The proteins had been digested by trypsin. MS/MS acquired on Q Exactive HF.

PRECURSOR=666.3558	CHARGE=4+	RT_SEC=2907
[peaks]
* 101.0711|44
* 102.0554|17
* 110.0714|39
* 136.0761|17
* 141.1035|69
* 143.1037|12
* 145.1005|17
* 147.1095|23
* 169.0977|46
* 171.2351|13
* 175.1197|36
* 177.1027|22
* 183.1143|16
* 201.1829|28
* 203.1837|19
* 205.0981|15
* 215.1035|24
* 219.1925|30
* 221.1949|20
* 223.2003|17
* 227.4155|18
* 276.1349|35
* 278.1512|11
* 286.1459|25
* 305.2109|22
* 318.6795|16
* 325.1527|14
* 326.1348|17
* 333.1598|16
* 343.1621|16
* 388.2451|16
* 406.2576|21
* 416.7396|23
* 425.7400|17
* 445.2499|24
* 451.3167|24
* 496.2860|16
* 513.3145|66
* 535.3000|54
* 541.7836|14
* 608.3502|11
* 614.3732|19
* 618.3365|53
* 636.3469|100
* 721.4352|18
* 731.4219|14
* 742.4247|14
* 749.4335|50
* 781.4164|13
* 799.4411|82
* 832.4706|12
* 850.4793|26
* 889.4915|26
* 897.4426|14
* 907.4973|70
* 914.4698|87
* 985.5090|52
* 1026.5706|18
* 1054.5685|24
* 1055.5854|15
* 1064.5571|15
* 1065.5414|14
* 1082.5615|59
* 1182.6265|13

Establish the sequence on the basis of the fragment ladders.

The neutral mass is 2661.394 Da for the 4+ precursor at m/z 666.3558.

y series, C-terminal residue first, counted from water plus a proton (19.018):
y1 175.1197: +156.1019 = R
y ion 513.3145: +338.1948 = an unread stretch
y ion 614.3732: +101.0587 = T
y ion 742.4247: +128.0515 = Q
y ion 799.4411: +57.0164 = G
y ion 914.4698: +115.0287 = perhaps D
y ion 985.5090: +71.0392 = A
y ion 1082.5615: +97.0525 = P
Intact peptide (MH+) less the final y ion: 1579.84 = an unread stretch

b series, N-terminal residue first, counted from a proton (1.007):
b1 406.2576: +405.2503 = T with the terminal +304.21
b2 535.3000: +129.0424 = E
b3 636.3469: +101.0469 = T
b4 749.4335: +113.0866 = L/I
b5 850.4793: +101.0458 = T
b6 907.4973: +57.0180 = G
b7 1054.5685: +147.0712 = F
b8 1182.6265: +128.0580 = Q

Joining the ladders at b 1182.6265 and y 1082.5615: 398.22 = an unread stretch

These steps get as far as [iTRAQ8plex]-TETLTGFQ<398.22>PA<115.0287>GQT<338.1948>R, leaving the gaps open. Mass does not tell L from I, so L stands for either.

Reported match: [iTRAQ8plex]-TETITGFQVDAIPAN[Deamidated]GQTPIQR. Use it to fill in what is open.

398.22: VDAI, 398.217 by calculation
115.0287: N[Deamidated], 115.027 by calculation
338.1948: PIQ, 338.195 by calculation
Its calculated mass is 2661.392 Da, and the precursor gives 2661.394.

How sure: 99%
Peaks accounted for:
ion	m/z
b3	636.3469
y8	914.4698
y7	799.4411
b6	907.4973
int. PA-CO	141.1035
y4	513.3145
y10	1082.5615
b2	535.3000
b3-H2O	618.3365
y9	985.5090
b4	749.4335
int. PA	169.0977
immonium Q	101.0711
y1	175.1197
int. FQ	276.1349
b6-H2O	889.4915
b5	850.4793
y2-NH3	286.1459
int. VD	215.1035
b7	1054.5685
tag ion	305.2109
int. GF-CO	177.1027
b1	406.2576
y5	614.3732
a7	1026.5706
a4	721.4352
immonium E	102.0554
int. QVD	343.1621
y4-NH3	496.2860
int. GF	205.0981
y20^2	1064.5571
y8-NH3	897.4426
b4-H2O	731.4219
y10^2	541.7836
y10-NH3	1065.5414
y6	742.4247
b8	1182.6265
y7-H2O	781.4164
b5-H2O	832.4706
a3	608.3502